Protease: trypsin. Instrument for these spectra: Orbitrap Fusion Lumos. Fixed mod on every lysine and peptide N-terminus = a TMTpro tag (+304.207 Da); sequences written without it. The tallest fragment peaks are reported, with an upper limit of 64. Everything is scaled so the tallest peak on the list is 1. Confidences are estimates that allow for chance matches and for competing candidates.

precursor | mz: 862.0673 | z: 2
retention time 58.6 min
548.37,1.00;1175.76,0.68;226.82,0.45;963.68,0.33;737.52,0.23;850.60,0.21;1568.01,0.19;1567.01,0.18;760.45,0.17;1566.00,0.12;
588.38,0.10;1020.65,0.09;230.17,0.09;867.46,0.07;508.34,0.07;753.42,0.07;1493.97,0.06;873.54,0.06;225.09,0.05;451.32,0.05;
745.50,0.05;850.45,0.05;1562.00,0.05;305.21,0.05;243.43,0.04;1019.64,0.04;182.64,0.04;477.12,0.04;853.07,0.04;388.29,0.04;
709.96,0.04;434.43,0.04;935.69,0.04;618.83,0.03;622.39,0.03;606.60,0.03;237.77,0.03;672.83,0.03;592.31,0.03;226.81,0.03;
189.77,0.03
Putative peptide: KILPDPK [0.95]
Elemental formula: C62[13C]21H142N12[15N]6O19
Calculated monoisotopic mass: 1722.1225 Da
Mass error: -1.4 ppm
Intensity explained: 58%
Precursor neutral mass: 1722.120 Da
Stretches of unproven order: P4-D5
Assignments: y2 at 548.37, b5 at 1175.76, b3 at 963.68, b1 at 737.52, b2 at 850.60, y4 at 760.45, b5^2+ at 588.38, y5 at 873.54, y1 at 451.32, whole tag at 305.21, precursor-H2O^2+ at 853.07, a3 at 935.69